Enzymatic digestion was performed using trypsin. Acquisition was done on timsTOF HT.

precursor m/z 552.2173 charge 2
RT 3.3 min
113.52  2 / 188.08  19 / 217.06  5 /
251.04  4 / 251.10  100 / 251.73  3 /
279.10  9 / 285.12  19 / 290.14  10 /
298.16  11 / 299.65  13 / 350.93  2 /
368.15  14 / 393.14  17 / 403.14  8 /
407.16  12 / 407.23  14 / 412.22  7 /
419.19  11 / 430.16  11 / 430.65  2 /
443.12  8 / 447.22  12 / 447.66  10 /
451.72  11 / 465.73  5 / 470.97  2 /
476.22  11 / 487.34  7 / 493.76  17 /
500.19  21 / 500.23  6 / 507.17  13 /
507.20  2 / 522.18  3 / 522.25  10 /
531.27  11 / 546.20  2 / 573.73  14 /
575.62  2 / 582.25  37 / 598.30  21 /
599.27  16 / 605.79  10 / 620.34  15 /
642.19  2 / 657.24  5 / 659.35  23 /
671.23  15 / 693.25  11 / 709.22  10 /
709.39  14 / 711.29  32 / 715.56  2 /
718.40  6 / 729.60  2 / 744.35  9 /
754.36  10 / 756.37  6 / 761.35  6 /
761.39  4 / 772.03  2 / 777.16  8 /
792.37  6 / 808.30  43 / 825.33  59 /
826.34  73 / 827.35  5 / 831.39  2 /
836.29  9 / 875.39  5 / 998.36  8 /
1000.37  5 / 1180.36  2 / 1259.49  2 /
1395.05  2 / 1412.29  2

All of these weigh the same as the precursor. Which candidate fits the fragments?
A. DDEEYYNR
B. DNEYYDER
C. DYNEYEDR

C, which is DYNEYEDR. The matched b and y ions number 0 for A, 3 for B and 8 for C.

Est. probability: 95%
Peak labels: [(251.10, "a2"), (279.10, "b2"), (290.14, "y2"), (393.14, "b3"), (407.16, "internal YNE"), (419.19, "y3"), (522.18, "b4"), (582.25, "y4"), (711.29, "y5"), (808.30, "y6-NH3"), (825.33, "y6")]